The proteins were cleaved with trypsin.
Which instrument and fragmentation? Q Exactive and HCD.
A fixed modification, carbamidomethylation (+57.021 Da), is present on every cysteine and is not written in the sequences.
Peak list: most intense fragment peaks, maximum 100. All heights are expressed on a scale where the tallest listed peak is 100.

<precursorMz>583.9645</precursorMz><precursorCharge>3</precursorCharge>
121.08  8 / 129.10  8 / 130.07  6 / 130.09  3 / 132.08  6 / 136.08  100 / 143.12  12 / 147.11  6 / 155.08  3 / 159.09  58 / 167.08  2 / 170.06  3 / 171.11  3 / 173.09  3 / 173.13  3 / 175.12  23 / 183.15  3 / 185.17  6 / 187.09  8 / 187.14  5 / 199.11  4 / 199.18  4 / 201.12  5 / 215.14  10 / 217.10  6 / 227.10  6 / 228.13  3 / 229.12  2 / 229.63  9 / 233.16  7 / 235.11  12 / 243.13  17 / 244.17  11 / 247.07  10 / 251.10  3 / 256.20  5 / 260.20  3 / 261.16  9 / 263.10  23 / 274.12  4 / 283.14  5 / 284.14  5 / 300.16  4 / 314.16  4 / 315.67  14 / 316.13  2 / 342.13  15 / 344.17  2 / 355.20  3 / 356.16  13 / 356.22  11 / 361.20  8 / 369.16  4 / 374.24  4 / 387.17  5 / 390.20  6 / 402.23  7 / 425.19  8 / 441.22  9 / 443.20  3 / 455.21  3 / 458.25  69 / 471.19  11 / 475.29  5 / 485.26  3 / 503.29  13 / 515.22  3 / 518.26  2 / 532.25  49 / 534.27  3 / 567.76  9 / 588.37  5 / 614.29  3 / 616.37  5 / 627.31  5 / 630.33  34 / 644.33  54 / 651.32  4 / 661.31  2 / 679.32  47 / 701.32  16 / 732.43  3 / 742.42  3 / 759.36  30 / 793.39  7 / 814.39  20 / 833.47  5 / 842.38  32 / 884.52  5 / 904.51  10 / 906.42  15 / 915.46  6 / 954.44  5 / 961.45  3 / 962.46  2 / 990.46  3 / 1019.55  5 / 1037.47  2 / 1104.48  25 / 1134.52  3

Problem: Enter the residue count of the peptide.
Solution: 15 amino acid residues.

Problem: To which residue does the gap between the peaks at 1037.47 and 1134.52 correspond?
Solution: Between the peaks lies a gap of 97.05, matching proline (P), for which the residue mass is 97.05.

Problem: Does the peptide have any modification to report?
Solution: No.

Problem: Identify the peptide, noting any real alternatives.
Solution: LELFLPEDYPMSAPK
Assignment confidence: secure

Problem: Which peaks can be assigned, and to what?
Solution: 129.10: y1-H2O, 130.09: y1-NH3, 136.08: imm. Y, 147.11: y1, 215.14: a2, 243.13: b2, 244.17: y2, 315.67: y6++, 316.13: int. PMS, 342.13: int. PED, 356.22: b3, 374.24: int. LFL, 387.17: int. PMSA, 390.20: int. ELF, 402.23: y4, 455.21: int. LPED, 475.29: a4, 503.29: b4, 567.76: y10++, 588.37: a5, 616.37: b5, 630.33: y6, 793.39: y7, 1037.47: y9, 1134.52: y10

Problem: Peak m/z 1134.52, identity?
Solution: Identity of m/z 1134.52: y10 - the last 10 residues (PEDYPMSAPK), charge 1+.

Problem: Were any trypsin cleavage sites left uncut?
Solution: It has none.

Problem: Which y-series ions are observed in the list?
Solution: y1, y2, y4, y6, y7, y9 and y10.

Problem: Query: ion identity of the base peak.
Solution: Ion: imm. Y. m/z: 136.08. Corresponds to the immonium ion of tyrosine.